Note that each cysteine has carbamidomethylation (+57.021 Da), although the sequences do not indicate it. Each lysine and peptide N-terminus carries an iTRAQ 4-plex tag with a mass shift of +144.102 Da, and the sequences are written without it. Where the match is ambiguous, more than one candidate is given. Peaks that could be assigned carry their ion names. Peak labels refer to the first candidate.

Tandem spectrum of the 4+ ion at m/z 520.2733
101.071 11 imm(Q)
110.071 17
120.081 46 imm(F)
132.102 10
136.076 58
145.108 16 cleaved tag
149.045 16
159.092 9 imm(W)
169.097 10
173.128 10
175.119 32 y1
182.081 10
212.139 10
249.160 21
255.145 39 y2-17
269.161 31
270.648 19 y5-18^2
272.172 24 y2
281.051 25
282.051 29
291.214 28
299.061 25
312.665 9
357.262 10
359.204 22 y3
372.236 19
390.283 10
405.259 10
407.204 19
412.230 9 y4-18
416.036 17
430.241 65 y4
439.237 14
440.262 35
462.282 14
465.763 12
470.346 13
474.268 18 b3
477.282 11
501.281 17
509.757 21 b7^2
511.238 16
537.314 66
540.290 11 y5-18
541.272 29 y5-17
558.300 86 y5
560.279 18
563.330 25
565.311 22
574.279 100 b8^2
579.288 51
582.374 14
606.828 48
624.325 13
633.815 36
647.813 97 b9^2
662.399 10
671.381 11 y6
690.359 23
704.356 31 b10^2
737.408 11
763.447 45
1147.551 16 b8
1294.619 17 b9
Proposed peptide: TLDSWRDEFLIQASPR
Confidence: very high, 99%
Modifications: only the fixed ones
Chemical formula: C90[13C]3H144N25[15N]O28
Calculated mass: 2077.0714 Da
Explained intensity: 44%
Cleavages seen: 10 of 15
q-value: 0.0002

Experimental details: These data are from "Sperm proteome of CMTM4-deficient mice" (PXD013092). Sample origin: Mus musculus. The sample: material: sperm; itraq mix: Cmtm4 knockout and wild type. Peptides were generated by digestion with trypsin. Note that the instrument was Q Exactive.